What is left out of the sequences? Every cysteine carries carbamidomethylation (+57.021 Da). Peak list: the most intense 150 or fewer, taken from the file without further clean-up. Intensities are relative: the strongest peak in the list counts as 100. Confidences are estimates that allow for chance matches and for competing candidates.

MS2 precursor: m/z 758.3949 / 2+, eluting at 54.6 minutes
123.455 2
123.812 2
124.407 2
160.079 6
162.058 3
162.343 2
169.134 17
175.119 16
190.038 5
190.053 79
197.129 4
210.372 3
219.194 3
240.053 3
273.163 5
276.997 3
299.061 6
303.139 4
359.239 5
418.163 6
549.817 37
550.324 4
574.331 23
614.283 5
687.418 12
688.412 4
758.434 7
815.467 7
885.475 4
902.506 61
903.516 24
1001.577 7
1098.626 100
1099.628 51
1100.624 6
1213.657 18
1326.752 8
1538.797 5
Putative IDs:
- [Carbamyl]-M[Oxidation]LNPVSQLSQAIR, fairly confident, 90%
Precursor error: -8.1 ppm | Share of listed intensity explained: 68% | Bonds covered: 8 of 12 | Taxon: Homo sapiens | Precursor neutral mass: 1514.775 Da | Order not shown by the fragments: M1-N3, S9-Q10, A11-I12
Annotated peaks: 169.13 = internal PV-28; 175.12 = y1; 197.13 = internal PV; 359.24 = y3; 549.82 = y10^2; 550.32 = y10^2+i; 574.33 = y5; 687.42 = y6; 815.47 = y7; 885.48 = y8-17; 902.51 = y8; 903.52 = y8+i; 1001.58 = y9; 1098.63 = y10; 1099.63 = y10+i; 1100.62 = y10+2i

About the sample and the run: Species of origin: Homo sapiens. Fragmentation by HCD.